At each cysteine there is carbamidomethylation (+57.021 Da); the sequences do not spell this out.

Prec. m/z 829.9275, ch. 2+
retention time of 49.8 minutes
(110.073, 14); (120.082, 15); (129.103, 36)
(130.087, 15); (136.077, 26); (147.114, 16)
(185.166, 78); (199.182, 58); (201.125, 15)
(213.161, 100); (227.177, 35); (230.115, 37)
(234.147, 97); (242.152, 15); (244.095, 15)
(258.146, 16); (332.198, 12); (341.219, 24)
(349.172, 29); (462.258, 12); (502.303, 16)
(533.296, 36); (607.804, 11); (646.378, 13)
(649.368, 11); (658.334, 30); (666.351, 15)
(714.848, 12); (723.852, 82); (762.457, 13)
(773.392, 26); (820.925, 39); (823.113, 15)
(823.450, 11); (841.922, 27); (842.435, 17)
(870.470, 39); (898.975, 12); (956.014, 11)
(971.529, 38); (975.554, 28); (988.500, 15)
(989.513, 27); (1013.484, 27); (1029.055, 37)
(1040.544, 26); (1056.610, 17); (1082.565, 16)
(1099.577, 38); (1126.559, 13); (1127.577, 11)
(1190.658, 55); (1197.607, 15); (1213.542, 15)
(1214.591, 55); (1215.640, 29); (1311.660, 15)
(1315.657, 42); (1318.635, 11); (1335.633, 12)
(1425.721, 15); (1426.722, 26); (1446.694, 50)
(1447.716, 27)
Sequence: LVMTDQTSHLALDSK, near certain
Mods: none
Elemental formula: C70H119N19O25S
Calculated mass: 1657.8345 Da
Precursor error: +3.6 ppm
Bond coverage: 13 of 14
Protein: Integrin beta-8 (ITGB8, P26012)
Organism: Homo sapiens
Neutral mass: 1657.840 Da
Order not shown by the fragments: S8-H9
Interpreted peaks:
immonium H 110.073
y1-18 129.103
y1-17 130.087
y1 147.114
a2 185.166
b2 213.161
QT internal 230.115
y2 234.147
DQ internal 244.095
y3 349.172
y4 462.258
y5 533.296
y11^2 607.804
y6 646.378
y12^2 658.334
y13-18^2 714.848
y13^2 723.852
y14^2 773.392
precursor-18^2 820.925
y8 870.470
y9 971.529
b9 1013.484
y10-17 1082.565
y10 1099.577
b10 1126.559
b11 1197.607
y11 1214.591
y12 1315.657
b13 1425.721
y13 1446.694

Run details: Origin (species): Homo sapiens. Fragmentation type: HCD.